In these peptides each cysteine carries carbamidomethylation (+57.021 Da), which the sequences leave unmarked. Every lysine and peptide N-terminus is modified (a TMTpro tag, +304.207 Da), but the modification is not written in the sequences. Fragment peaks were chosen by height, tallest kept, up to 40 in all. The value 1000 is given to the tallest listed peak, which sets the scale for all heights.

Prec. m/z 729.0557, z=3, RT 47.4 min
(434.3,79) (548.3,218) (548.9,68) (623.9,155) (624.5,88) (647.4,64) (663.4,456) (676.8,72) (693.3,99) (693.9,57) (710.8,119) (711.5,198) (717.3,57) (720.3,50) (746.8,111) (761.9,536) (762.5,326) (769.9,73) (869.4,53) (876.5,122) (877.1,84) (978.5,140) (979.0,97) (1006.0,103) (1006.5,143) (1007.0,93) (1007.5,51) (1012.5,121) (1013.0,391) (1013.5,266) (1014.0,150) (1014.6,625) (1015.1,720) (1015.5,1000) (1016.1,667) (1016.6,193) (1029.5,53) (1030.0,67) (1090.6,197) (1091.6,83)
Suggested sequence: EGGDKPSCVAQSVSR (confident)
Mods: only the fixed ones; Theoretical neutral mass: 2184.1454 Da; Share of listed intensity explained: 27%; Cleavages seen: 8 of 14; Neutral mass: 2184.145 Da; Residues the ladder does not order: P6-C8, A10-Q11, S12-S14
Fragment annotation: 434.3 [b1]; 548.3 [b3]; 647.4 [y6]; 663.4 [b4]; 711.5 [b8-H2O++]; 720.3 [b8++]; 761.9 [y11++]; 769.9 [b9++]; 869.4 [b11++]; 876.5 [y14++]; 1006.0 [b14++]; 1090.6 [y10]; 1091.6 [y10 isotope]

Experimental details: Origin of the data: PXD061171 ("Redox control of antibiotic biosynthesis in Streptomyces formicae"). The sample material stems from Streptomyces formicae. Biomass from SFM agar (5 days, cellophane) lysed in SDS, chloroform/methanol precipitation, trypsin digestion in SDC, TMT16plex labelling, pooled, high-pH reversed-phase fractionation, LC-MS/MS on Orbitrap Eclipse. The sample: material: whole-cell biomass; medium: SFM agar; time: 5 days growth. Digestion: trypsin. The mass spectrometer used was Orbitrap Eclipse, with CID as the fragmentation method. Fragments were measured at unit resolution, so match them within 0.5 m/z.